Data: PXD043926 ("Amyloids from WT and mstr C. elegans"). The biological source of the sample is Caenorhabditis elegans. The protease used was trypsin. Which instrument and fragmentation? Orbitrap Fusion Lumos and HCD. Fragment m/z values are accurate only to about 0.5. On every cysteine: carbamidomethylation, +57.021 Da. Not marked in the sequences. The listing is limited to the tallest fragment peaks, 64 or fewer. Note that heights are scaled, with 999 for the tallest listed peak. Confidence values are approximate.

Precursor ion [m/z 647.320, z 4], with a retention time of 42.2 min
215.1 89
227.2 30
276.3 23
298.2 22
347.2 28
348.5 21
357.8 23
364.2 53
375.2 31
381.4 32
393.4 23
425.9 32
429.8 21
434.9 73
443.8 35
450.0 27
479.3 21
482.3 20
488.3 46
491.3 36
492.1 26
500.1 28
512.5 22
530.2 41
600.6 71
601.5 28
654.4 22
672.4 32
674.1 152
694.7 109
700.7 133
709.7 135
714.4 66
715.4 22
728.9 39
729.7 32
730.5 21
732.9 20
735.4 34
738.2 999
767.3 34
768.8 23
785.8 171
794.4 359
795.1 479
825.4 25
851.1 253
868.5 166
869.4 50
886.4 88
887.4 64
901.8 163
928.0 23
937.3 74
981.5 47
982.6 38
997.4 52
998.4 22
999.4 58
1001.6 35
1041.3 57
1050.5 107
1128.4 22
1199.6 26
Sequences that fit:
* LTGTDPEATIIGAFAMFDKKDCGK (very high, 99%)
Calculated mass: 2585.2506 Da
Share of listed intensity explained: 63%
Protein: Myosin regulatory light chain 1 (mlc-1, P19625)
Position in protein: 89-112
Species: Caenorhabditis elegans
Residues whose order the peaks leave open: L1-T2, G3-D5, F17-D18, C22-K24
Annotation: 738.2 = y13++; 794.4 = y14++; 851.1 = y15++; 868.5 = b9-H2O; 901.8 = y16++; 674.1 = y11++; 709.7 = y12++; 694.7 = b14++ or y19-H2O+++; 1050.5 = y19++; 215.1 = b2; 886.4 = b9; 714.4 = b7; 887.4 = b9 13C; 999.4 = b10; 364.2 = y3; 997.4 = y8; 869.4 = b9-H2O 13C; 488.3 = b5; 1001.6 = y18++; 735.4 = y6; 767.3 = b8-H2O; 1199.6 = y10; 1128.4 = y9; 715.4 = b7 13C; 998.4 = y8 13C; 479.3 = y4